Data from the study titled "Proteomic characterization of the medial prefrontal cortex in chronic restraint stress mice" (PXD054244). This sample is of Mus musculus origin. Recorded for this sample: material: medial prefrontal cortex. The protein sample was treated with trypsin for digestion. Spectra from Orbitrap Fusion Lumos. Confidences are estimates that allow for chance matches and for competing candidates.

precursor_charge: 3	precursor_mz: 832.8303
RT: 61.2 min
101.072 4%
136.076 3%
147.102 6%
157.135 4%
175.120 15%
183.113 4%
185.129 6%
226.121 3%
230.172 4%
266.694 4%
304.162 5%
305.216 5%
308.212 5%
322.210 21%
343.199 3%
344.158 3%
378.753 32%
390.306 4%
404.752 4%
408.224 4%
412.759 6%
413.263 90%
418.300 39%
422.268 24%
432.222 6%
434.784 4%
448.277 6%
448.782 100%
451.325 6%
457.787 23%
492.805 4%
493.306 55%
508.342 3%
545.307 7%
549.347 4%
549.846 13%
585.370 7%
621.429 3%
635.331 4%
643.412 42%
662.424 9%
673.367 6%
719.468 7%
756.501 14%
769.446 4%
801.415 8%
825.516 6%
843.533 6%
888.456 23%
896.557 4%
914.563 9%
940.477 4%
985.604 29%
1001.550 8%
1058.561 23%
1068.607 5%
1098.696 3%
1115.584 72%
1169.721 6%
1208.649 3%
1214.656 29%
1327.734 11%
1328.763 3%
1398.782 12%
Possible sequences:
- [TMTpro]-LPQLSAAIALVGGISQQLQER (good, 90%)
Modified residues: a TMTpro tag on the N-terminus
Molecular formula: C104[13C]7H191N29[15N]2O33
Error: +11.8 ppm
Intensity explained: 46%
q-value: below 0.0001
Protein: Tripartite motif-containing protein 3 (Trim3, Q9R1R2)
Residues: 173-193
Neutral mass: 2495.469 Da
Marked peaks: 1115.584 [y10]; 643.412 [b3]; 418.300 [b1]; 985.604 [b7]; 1214.656 [y11]; 888.456 [y7]; 1058.561 [y9]; 175.120 [y1]; 756.501 [b4]; 1398.782 [y13]; 1327.734 [y12]; 914.563 [b6]; 801.415 [y6]; 1001.550 [y8]; 545.307 [y4]; 1169.721 [b9]; 843.533 [b5]; 673.367 [y5]; 185.129 [internal AI]; 825.516 [b5-H2O]; 432.222 [y3]; 304.162 [y2]; 305.216 [tag ion]; 157.135 [internal AI-CO]; 896.557 [b6-H2O]; 101.072 [imm. Q]; 390.306 [a1]; 344.158 [internal SQQ]; 343.199 [internal LSAA]; 1098.696 [b8]; 226.121 [internal PQ]